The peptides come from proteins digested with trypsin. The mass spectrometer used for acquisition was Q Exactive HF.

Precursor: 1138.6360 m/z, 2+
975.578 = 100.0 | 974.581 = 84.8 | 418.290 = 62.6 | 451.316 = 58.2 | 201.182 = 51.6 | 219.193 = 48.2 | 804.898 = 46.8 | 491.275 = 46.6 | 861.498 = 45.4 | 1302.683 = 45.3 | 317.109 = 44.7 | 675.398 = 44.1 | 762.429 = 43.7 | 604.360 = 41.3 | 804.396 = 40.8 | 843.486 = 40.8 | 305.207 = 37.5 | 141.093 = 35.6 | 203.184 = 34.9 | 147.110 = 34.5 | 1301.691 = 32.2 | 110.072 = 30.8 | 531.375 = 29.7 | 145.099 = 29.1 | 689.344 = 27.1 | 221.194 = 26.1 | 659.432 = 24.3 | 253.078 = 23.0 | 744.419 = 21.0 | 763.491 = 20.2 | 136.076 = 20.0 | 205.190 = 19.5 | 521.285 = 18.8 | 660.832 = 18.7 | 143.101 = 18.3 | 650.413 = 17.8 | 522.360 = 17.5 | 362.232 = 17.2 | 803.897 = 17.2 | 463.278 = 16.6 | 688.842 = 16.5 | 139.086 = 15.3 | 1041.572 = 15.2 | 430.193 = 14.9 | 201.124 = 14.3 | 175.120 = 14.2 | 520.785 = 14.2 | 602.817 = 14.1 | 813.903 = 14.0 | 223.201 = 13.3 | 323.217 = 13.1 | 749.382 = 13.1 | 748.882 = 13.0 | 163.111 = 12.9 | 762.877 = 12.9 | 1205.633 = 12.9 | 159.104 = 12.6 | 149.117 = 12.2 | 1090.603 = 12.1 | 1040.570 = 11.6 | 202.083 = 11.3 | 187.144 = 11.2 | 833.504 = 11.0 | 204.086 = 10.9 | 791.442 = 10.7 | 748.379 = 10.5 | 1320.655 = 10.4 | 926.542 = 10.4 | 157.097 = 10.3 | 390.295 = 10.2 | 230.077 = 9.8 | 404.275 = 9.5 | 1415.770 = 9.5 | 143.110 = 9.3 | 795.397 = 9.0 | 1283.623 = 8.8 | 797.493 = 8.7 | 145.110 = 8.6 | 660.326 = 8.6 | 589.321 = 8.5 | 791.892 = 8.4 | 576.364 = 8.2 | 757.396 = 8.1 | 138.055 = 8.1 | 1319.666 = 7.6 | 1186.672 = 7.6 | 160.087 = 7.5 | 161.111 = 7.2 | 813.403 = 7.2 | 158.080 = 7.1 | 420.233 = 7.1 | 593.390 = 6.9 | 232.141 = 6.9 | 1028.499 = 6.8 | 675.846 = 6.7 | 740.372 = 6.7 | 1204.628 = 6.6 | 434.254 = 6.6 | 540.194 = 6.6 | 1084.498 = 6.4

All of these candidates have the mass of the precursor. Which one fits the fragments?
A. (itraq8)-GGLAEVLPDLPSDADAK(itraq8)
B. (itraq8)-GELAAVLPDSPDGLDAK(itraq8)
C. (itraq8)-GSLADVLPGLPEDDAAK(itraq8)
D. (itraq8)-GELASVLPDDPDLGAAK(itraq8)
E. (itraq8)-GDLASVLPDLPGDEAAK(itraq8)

(itraq8)-GELASVLPDDPDLGAAK(itraq8), choice D. Ion types: b and y; matched: 3 for A, 6 for B, 4 for C, 19 for D and 4 for E.

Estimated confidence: secure
Peak annotations: 362.232 = b1, 451.316 = y1, 463.278 = a2, 491.275 = b2, 522.360 = y2, 540.194 = internal PDDPD, 576.364 = a3, 593.390 = y3, 604.360 = b3, 650.413 = y4, 675.398 = b4, 744.419 = b5-H2O, 762.429 = b5, 763.491 = y5, 833.504 = a6, 843.486 = b6-H2O, 861.498 = b6, 974.581 = b7, 975.578 = y7, 1090.603 = y8, 1186.672 = b9, 1205.633 = y9, 1301.691 = b10, 1302.683 = y10, 1415.770 = y11